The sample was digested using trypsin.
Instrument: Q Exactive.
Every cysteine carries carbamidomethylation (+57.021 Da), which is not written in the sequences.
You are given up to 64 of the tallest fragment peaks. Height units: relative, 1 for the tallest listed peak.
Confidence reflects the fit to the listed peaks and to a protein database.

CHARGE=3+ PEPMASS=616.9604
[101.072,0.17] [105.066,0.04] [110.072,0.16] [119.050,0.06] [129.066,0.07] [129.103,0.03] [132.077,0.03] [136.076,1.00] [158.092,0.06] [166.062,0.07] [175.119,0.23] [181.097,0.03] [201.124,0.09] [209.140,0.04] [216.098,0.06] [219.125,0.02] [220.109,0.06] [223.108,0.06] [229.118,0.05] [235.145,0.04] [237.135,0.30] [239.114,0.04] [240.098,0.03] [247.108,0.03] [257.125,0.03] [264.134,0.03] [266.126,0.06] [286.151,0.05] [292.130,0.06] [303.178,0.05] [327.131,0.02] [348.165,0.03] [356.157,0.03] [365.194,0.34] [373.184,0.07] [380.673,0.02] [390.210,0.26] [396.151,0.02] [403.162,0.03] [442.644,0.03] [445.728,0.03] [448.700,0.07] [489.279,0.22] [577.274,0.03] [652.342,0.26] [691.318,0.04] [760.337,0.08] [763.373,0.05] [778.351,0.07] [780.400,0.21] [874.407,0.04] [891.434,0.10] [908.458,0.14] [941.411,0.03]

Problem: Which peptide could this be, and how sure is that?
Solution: VHQPDNSYQQYVSQR - high, 99%

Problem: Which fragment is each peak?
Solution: 101.072 Q immonium; 110.072 H immonium; 136.076 Y immonium; 158.092 y1-NH3; 175.119 y1; 209.140 a2; 216.098 int SQ; 219.125 b2-H2O; 237.135 b2; 257.125 int QQ; 264.134 int YQ-CO; 266.126 int HQ; 286.151 y2-NH3; 292.130 int YQ; 303.178 y2; 327.131 int PDN; 348.165 b3-NH3; 365.194 b3; 373.184 y3-NH3; 380.673 b7-H2O²⁺; 390.210 y3; 445.728 y7-H2O²⁺; 489.279 y4; 577.274 b5; 652.342 y5; 691.318 b6; 760.337 b7-H2O; 763.373 y6-NH3; 778.351 b7; 780.400 y6; 891.434 y7-NH3; 908.458 y7; 941.411 b8

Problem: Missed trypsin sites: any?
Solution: No.

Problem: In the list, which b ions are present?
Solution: b2, b3, b5, b6, b7 and b8.

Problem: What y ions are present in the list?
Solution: y1, y2, y3, y4, y5, y6 and y7.

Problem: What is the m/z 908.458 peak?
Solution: It is y7 at m/z 908.458: the last 7 residues (QQYVSQR), charge 1+.